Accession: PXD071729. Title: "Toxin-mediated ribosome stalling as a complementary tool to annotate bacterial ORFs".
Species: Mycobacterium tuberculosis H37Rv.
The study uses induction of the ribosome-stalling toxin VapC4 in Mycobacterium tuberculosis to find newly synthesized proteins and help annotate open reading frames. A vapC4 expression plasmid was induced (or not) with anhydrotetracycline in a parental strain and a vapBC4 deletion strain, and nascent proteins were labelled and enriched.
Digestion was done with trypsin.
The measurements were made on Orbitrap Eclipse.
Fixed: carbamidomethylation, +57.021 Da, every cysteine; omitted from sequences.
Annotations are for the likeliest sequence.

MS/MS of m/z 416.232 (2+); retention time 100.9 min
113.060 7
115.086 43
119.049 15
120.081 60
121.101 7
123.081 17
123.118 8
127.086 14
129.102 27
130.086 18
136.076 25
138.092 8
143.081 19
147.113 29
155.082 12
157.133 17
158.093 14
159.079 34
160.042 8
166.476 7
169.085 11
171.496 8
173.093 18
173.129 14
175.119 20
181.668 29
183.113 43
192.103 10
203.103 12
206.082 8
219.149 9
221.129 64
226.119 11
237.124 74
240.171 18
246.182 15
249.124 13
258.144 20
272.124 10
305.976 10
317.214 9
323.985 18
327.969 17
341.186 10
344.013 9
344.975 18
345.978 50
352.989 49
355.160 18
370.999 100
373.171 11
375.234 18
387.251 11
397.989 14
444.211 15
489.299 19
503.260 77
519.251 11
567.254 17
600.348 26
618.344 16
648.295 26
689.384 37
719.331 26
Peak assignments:
y1	147.113
y2	246.182
y3	317.214
y5	489.299
y6	618.344
y7	689.384
b2	143.081
y1-H2O	129.102
y1-NH3	130.086
a2	115.086
Interpretation: AAAEATAVK (confidence 90%)
Molecular formula: C35H62N10O13
Theoretical neutral mass: 830.4498 Da
Explained intensity: 16%
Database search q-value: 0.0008